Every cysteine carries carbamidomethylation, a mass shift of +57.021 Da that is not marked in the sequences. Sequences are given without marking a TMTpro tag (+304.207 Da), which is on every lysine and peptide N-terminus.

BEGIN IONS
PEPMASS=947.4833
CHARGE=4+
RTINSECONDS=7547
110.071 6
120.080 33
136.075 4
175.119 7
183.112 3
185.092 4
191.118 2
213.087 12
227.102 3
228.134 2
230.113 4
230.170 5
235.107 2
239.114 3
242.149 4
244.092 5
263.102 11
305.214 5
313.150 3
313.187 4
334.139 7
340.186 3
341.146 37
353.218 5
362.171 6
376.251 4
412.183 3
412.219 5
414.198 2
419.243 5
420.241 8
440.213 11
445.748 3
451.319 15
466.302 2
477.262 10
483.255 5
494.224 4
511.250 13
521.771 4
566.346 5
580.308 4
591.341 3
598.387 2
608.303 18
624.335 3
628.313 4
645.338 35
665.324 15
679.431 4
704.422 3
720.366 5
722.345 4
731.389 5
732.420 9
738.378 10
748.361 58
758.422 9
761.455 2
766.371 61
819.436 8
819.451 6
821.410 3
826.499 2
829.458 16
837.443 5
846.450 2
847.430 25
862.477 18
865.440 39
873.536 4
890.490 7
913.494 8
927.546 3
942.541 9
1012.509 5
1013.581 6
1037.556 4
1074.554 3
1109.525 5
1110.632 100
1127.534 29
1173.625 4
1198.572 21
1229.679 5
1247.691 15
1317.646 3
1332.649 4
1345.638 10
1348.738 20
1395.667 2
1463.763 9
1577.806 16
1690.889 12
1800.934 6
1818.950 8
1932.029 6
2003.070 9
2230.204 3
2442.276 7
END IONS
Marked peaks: 175.12: y1, 419.24: y3, 645.34: y5, 758.42: y6, 829.46: y7, 942.54: y8, 1013.58: y9, 1110.63: y10, 1247.69: y11, 1348.74: y12, 1463.76: y13, 1577.81: y14, 1690.89: y15, 1818.95: y16, 1932.03: y17, 2003.07: y18, 2230.20: y20, 2442.28: y22, 420.24: b1, 477.26: b2, 608.30: b3, 665.32: b4, 766.37: b5, 865.44: b6, 1012.51: b7, 1127.53: b8, 1198.57: b9, 1345.64: b10, 628.31: y5-NH3, 1229.68: y11-H2O, 837.44: y15-NH3(2+), 1800.93: y16-H2O, 748.36: b5-H2O, 847.43: b6-H2O, 1109.53: b8-H2O, 580.31: a3, 738.38: a5, 1317.65: a10, 185.09: int(PD-CO), 213.09: int(PD), 227.10: int(PE), 228.13: int(QV), 235.11: int(FD-CO), 239.11: int(TH), 242.15: int(IQ), 244.09: int(DQ), 263.10: int(FD), 313.19: int(AIQ), 334.14: int(FDA), 340.19: int(IPE), 341.15: int(PDQ), 353.22: int(PALA), 362.17: int(VFD), 414.20: int(DQVA), 440.21: int(PDQV), 466.30: int(PALAI), 511.25: int(PDQVA), 624.34: int(PDQVAI), 110.07: Imm-H, 120.08: Imm-F, 305.21: cleaved tag
Proposed peptide: DGMGTVFDAFPDQVAIQLNDTHPALAIPELMR - firm, 99%
PTMs: only the fixed ones | Error: -1.1 ppm | Matched intensity: 81% | Bond coverage: 27 of 31 | Species: Mus musculus | Stretches of unproven order: P11-D12, Q13-V14, P28-E29, L30-M31

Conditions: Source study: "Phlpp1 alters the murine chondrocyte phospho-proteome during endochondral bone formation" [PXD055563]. The sample was taken from Mus musculus. The sample: material: chondrocytes; extract: total protein (unenriched); fraction: 04. Cleavage enzyme: trypsin. Note that the instrument was Orbitrap Fusion Lumos.